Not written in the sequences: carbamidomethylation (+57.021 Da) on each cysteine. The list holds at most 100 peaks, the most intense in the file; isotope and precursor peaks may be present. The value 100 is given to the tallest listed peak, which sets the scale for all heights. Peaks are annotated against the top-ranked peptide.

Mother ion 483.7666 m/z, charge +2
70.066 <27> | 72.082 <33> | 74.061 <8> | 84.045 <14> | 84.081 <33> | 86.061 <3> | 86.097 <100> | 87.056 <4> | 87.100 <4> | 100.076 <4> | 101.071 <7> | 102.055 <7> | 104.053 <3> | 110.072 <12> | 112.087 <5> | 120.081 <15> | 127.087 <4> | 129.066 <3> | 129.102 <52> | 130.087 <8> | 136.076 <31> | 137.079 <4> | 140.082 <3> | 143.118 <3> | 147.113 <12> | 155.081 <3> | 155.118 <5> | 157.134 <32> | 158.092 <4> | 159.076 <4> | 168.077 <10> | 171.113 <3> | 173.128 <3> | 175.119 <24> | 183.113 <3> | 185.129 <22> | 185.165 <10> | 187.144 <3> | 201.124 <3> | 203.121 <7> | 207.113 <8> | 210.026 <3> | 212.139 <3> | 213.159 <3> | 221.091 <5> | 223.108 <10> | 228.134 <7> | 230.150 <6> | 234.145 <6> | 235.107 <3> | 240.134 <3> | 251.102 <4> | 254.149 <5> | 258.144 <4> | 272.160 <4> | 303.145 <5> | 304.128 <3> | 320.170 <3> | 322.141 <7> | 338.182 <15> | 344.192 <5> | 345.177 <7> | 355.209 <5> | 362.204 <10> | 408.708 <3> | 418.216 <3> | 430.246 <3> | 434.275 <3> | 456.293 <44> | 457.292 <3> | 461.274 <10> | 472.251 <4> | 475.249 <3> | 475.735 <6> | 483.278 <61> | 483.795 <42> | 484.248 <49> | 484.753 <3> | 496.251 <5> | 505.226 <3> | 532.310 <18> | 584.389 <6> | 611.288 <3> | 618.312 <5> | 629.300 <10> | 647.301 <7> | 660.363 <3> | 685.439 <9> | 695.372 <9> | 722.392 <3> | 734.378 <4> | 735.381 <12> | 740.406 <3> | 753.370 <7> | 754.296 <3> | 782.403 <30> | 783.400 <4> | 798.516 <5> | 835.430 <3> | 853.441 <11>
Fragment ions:
- imm. V, 72.082
- imm. Q-17, 84.045
- imm. K-17, 84.081
- imm. L/I, 86.097
- imm. L/I M+1, 87.100
- imm. Q, 101.071
- y1-18, 129.102
- y1-17, 130.087
- imm. Y, 136.076
- imm. Y M+1, 137.079
- int AV-28, 143.118
- y1, 147.113
- a2, 157.134
- int AS, 159.076
- int AV, 171.113
- b2, 185.129
- int YA-28, 207.113
- int SY-28, 223.108
- int VQ, 228.134
- y2, 234.145
- int YA, 235.107
- int SY, 251.102
- b3-18, 254.149
- y5-17^2, 258.144
- b3, 272.160
- int ASY-18, 304.128
- int ASY, 322.141
- y3-18, 344.192
- y3-17, 345.177
- y3, 362.204
- y8-18^2, 418.216
- y4, 461.274
- parent-17^2, 475.249
- y5, 532.310
- y6, 695.372
- y7, 782.403
- y7 M+1, 783.400
- y8-18, 835.430
- y8, 853.441
Rank 1: LASYAVQSK
How sure: 99%
Also possible: -
Precursor mass error: +0.5 ppm
Intensity explained: 50%
Protein's organism: Homo sapiens
Neutral mass: 965.519 Da
Residues the ladder does not order: none

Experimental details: The sample was obtained from Homo sapiens. Recorded for this sample: material: lung tissue; clinical group: adjacent non-malignant lung tissue; method: nanoLC-MS/MS, Q Exactive Plus, data-dependent, label-free. The spectra were recorded with HCD fragmentation.